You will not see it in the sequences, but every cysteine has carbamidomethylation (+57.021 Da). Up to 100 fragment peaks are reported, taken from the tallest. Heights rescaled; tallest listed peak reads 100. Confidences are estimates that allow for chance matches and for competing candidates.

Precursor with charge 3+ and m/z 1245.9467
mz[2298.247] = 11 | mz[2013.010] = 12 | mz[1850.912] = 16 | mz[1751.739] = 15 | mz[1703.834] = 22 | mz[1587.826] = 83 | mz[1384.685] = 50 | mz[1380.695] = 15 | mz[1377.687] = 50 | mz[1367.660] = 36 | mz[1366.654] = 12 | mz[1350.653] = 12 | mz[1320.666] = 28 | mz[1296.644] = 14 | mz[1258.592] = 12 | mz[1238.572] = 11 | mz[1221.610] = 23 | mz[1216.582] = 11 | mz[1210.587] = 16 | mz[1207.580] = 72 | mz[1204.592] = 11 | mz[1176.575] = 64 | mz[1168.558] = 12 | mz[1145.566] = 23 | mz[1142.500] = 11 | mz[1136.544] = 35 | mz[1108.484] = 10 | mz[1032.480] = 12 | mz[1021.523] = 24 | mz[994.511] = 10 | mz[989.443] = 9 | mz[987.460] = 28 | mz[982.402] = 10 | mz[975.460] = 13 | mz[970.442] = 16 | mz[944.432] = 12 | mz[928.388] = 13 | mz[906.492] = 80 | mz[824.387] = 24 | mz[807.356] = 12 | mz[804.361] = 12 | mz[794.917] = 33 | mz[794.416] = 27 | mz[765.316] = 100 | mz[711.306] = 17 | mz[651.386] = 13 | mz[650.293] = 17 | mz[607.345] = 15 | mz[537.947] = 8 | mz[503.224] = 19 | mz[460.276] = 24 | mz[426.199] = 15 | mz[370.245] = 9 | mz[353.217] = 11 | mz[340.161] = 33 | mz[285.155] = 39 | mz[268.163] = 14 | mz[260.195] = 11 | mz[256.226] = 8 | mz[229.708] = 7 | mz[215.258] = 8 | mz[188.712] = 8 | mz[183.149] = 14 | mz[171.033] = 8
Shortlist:
#1 INGLPGVGDGNNLYPGGQYFDPLGLADDPTTFAELK (0.90)
PTMs: none
Precursor error: +2.1 ppm
Matched intensity: 58%
Source protein: Chlorophyll a-b binding protein, chloroplastic (LOC104223513, A0A1U7WF45)
Observed mass: 3734.818 Da
Order taken from the database: I1-G3, L4-V7, G8-L13, P15-D21, P22-L23, P29-T31, A33-E34, L35-K36
Interpreted peaks: y(2) = 260.195 | int. GLP = 268.163 | b(3) = 285.155 | int. PGGQ = 340.161 | int. PGVGD = 426.199 | y(4) = 460.276 | int. PGGQY = 503.224 | y(5) = 607.345 | int. PGGQYF = 650.293 | b(7) = 651.386 | y(15)^2 = 794.416 | y(15)^2 13C = 794.917 | y(8) = 906.492 | y(9) = 1021.523 | y(10) = 1136.544 | y(22)^2 = 1176.575 | b(13)-NH3 = 1204.592 | y(11) = 1207.580 | b(13) = 1221.610 | y(12) = 1320.666 | b(14)-NH3 = 1367.660 | y(13) = 1377.687 | b(14) = 1384.685 | y(15) = 1587.826

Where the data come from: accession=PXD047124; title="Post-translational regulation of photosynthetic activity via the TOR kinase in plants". The sample was sourced from Nicotiana benthamiana. Sample details: material: leaf; treatment: biotin labelling; time: 30 min; extract: streptavidin enrichment of biotinylated proteins. Protein cleavage by trypsin. Setup: Q Exactive, HCD.